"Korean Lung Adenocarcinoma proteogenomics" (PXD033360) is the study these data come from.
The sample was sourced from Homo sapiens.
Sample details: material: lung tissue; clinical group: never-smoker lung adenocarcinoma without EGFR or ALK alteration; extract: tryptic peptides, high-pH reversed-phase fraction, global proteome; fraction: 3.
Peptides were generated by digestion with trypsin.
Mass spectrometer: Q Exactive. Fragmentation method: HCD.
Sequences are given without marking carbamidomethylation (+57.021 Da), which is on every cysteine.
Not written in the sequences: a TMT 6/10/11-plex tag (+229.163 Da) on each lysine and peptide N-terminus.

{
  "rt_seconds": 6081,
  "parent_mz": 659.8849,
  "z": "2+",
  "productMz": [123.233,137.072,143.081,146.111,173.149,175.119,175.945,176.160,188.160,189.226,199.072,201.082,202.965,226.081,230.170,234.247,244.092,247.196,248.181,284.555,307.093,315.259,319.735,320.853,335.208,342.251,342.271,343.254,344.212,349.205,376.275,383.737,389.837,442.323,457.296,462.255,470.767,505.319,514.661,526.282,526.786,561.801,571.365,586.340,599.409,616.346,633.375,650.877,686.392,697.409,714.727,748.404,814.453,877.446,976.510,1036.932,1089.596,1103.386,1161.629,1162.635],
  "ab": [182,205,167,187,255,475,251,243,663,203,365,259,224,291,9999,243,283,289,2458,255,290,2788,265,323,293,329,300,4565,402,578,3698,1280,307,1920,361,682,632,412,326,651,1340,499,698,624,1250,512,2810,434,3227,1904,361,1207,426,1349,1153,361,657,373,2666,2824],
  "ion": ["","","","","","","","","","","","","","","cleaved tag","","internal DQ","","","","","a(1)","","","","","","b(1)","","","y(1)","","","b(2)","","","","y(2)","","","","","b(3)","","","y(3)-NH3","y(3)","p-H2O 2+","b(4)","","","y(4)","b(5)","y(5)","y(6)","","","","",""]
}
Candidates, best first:
#1 LVEDQEK, 0.99
Modified residues: only the fixed ones; Monoisotopic mass: 1317.7546 Da; Mass error: +0.5 ppm; Share of listed intensity explained: 57%; Cleavages seen: 6 of 6; From protein: B-cell receptor-associated protein 29 (BCAP29, Q9UHQ4); Order taken from the database: none